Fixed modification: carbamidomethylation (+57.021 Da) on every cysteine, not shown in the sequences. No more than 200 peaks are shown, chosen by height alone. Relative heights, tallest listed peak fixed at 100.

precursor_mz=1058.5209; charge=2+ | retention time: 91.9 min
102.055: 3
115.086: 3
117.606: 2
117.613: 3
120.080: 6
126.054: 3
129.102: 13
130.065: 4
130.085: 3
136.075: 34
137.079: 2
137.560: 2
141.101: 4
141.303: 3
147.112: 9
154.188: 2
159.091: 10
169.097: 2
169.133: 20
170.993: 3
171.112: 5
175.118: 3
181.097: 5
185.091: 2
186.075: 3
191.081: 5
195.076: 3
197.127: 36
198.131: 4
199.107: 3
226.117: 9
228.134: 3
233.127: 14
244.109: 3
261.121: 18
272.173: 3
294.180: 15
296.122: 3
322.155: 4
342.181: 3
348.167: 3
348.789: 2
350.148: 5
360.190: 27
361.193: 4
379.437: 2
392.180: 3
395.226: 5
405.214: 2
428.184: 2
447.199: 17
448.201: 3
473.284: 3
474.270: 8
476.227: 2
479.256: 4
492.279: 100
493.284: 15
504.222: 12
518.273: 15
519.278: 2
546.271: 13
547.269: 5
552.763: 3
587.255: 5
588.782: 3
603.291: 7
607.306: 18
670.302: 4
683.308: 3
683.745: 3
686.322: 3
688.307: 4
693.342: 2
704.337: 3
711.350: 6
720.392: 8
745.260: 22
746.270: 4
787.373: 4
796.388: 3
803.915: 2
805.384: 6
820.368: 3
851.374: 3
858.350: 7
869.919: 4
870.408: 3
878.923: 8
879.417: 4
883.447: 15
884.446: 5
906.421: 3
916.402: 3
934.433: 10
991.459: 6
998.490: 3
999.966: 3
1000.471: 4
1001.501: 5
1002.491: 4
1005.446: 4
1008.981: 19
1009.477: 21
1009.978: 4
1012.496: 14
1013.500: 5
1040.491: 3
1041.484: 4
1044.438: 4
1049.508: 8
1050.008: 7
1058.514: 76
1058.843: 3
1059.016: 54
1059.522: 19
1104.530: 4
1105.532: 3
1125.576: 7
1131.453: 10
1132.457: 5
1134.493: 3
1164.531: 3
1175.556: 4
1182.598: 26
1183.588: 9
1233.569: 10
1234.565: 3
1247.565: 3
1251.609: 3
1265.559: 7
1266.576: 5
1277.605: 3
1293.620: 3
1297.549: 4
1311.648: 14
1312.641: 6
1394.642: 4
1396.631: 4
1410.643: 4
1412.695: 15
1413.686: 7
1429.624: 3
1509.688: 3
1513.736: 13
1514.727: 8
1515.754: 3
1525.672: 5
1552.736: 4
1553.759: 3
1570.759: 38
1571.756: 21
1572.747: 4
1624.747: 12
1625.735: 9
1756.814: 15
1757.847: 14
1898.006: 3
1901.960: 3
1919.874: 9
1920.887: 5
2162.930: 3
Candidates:
1. VPYWGTTEGLEYLDPTFK 99%
Modifications: none | Molecular formula: C101H142N20O30 | Monoisotopic mass: 2115.0201 Da | Precursor error: +3.4 ppm | Share of listed intensity explained: 74% | Cleavages seen: 17 of 17 | Protein: Uncharacterized protein (AXG93_3483s1150, A0A176WCM8) | Protein positions: 148-165 | Organism: Marchantia polymorpha | Measured neutral mass: 2115.027 Da
Explained peaks: 492.279 [y4], 1058.514 [p++], 1059.016 [p++ M+1], 1570.759 [y14], 197.127 [b2], 136.075 [Y immonium], 360.190 [b3], 1182.598 [y10], 1571.756 [y14 M+1], 1009.477 [y17++ M+1], 169.133 [a2], 1008.981 [y17++], 1059.522 [p++ M+2], 607.306 [y5], 261.121 [int PY], 447.199 [int PYW], 518.273 [a4], 493.284 [y4 M+1], 294.180 [y2], 1412.695 [y12], 883.447 [y7], 1012.496 [y8], 1311.648 [y11], 233.127 [int PY-CO], 546.271 [b4], 1513.736 [y13], 129.102 [y1-H2O], 504.222 [int PYWG], 1624.747 [b14], 159.091 [W immonium], 934.433 [b8], 1233.569 [b11], 147.112 [y1], 878.923 [y15++], 474.270 [y4-H2O], 720.392 [y6], 1049.508 [p-H2O++], 1514.727 [y13 M+1], 1125.576 [y9], 603.291 [b5], 1050.008 [p-H2O++ M+1], 120.080 [F immonium], 1312.641 [y11 M+1], 805.384 [b7], 991.459 [b9], 181.097 [int PT-H2O], 884.446 [y7 M+1], 350.148 [int YW], 1013.500 [y8 M+1], 171.112 [int GL], 547.269 [b4 M+1], 395.226 [y3], 1009.978 [y17++ M+2], 879.417 [y15++ M+1], 869.919 [y15-H2O++], 1104.530 [b10], 787.373 [b7-H2O], 1000.471 [y17-H2O++ M+1], 198.131 [b2 M+1], 361.193 [b3 M+1], 1396.631 [b12], 1572.747 [y14 M+2], 1552.736 [y14-H2O], 322.155 [int YW-CO], 130.085 [y1-NH3], 342.181 [b3-H2O], 1105.532 [b10 M+1], 199.107 [int PT], 999.966 [y17-H2O++], 704.337 [b6], 1293.620 [y11-H2O], 448.201 [int PYW M+1], 686.322 [b6-H2O], 870.408 [y15-NH3++], 1234.565 [b11 M+1], 244.109 [int WG], 392.180 [int YLD], 102.055 [E immonium], 137.079 [Y immonium M+1], 519.278 [int LEYL]

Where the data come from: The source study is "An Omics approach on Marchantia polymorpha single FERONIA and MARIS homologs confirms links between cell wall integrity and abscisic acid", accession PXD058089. The sample was obtained from Marchantia polymorpha. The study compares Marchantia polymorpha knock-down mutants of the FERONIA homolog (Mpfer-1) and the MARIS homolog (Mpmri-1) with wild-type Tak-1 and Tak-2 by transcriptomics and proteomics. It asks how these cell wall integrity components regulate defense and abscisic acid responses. Conditions of this sample: run type: fraction series; material: thallus with rhizoids; pooled conditions: Tak-1, Tak-2, Mpfer-1, Mpmri-1; extract: strong cation exchange fractionation; fraction: SCX fraction 8. Digestion was done with trypsin. MS2 spectra: HCD, acquired on Q Exactive Plus.